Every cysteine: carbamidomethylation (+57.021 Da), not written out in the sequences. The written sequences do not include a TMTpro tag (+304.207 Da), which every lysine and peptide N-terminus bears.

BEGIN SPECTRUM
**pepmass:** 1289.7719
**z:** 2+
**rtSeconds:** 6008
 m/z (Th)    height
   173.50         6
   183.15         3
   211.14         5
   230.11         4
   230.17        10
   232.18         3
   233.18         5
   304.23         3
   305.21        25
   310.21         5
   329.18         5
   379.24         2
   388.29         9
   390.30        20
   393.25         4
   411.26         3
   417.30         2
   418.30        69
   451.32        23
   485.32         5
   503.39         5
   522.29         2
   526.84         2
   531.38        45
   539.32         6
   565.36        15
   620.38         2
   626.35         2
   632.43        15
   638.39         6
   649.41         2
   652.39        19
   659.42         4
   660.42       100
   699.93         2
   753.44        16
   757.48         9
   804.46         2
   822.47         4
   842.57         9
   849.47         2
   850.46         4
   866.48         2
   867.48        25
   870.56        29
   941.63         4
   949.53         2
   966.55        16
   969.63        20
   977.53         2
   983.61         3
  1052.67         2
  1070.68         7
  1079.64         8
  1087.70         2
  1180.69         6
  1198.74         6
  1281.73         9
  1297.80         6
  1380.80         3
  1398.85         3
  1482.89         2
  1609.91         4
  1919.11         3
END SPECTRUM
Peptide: LLEPLVTQVTTLVNTSNK
Est. probability: 0.98
PTMs: only the fixed ones | Molecular formula: C103[13C]14H202N24[15N]4O35 | Calculated monoisotopic mass: 2577.5238 Da | Precursor error: +2.1 ppm | Share of listed intensity explained: 88% | Bond coverage: 17 of 17 | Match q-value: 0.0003 | Measured neutral mass: 2577.529 Da | Order taken from the database: none
Annotated peaks:
* 183.15 = int(PL-CO)
* 211.14 = int(PL)
* 230.11 = int(TQ)
* 305.21 = cleaved tag
* 310.21 = int(PLV)
* 329.18 = int(VTQ)
* 390.30 = a1
* 411.26 = int(PLVT)
* 418.30 = b1
* 451.32 = y1
* 503.39 = a2
* 531.38 = b2
* 539.32 = int(PLVTQ)
* 565.36 = y2
* 632.43 = a3
* 638.39 = int(PLVTQV)
* 652.39 = y3
* 660.42 = b3
* 753.44 = y4
* 757.48 = b4
* 842.57 = a5
* 849.47 = y5-H2O
* 850.46 = y5-NH3
* 867.48 = y5
* 870.56 = b5
* 941.63 = a6
* 949.53 = y6-NH3
* 966.55 = y6
* 969.63 = b6
* 1052.67 = b7-H2O
* 1070.68 = b7
* 1079.64 = y7
* 1180.69 = y8
* 1198.74 = b8
* 1281.73 = y9
* 1297.80 = b9
* 1380.80 = y10
* 1398.85 = b10
* 1609.91 = y12
* 1919.11 = y15

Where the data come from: In terms of species, the sample is from Rattus norvegicus. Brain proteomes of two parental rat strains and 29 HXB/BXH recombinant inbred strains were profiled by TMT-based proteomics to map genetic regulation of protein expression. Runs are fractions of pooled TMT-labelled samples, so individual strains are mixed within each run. The sample: material: whole brain. The digesting enzyme was trypsin. Note that the data were acquired on Orbitrap Fusion with HCD fragmentation.